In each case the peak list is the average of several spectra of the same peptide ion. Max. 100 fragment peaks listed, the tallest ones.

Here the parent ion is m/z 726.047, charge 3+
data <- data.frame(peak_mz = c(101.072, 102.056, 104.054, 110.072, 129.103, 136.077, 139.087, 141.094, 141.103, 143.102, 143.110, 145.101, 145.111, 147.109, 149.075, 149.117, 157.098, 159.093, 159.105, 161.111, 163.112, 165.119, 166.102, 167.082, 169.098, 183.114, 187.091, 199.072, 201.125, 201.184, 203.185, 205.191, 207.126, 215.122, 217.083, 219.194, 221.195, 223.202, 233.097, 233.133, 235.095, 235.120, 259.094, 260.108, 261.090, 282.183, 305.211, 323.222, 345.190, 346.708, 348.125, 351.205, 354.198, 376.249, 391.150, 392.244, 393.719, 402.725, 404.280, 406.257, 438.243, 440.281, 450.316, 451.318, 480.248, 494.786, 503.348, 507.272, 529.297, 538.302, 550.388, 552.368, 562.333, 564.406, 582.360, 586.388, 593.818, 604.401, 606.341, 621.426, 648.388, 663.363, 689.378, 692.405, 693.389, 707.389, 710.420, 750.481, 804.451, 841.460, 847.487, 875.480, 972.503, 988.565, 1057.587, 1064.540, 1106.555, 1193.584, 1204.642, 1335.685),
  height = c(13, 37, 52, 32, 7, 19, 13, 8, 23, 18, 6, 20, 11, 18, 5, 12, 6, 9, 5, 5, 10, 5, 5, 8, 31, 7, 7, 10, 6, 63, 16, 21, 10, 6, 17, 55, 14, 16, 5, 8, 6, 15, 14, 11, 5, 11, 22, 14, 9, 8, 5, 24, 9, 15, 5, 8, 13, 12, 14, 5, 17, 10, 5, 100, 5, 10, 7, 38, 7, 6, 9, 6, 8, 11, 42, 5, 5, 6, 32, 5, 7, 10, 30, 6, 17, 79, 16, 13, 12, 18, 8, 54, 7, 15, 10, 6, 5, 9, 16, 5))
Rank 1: (itraq8)-SDVTPALSEMMQMK(itraq8) (confident)
Formula: C78[13C]14H158N22[15N]2O29S3
Calculated mass: 2175.1199 Da
Explained intensity: 43%
Cleavages seen: 12 of 13
Source protein: Ancillary SecYEG translocon subunit (yfgM, P76576)
Species: Escherichia coli
What each peak is: 451.32: y1; 707.39: b4; 875.48: b6; 104.05: imm M; 582.36: y2; 507.27: b2; 102.06: imm E; 606.34: b3; 689.38: b4-H2O; 305.21: whole tag; 841.46: y4; 693.39: y3-NH3; 1204.64: b9; 710.42: y3; 988.57: b7; 101.07: imm Q; 804.45: b5; 282.18: internal PAL; 1057.59: b8-H2O; 847.49: a6; 392.24: b1; 972.50: y5; 692.41: y3-H2O; 348.13: internal SEM; 391.15: internal MMQ; 1335.69: b10

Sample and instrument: organism=Escherichia coli. The technique used to fragment the peptides was HCD.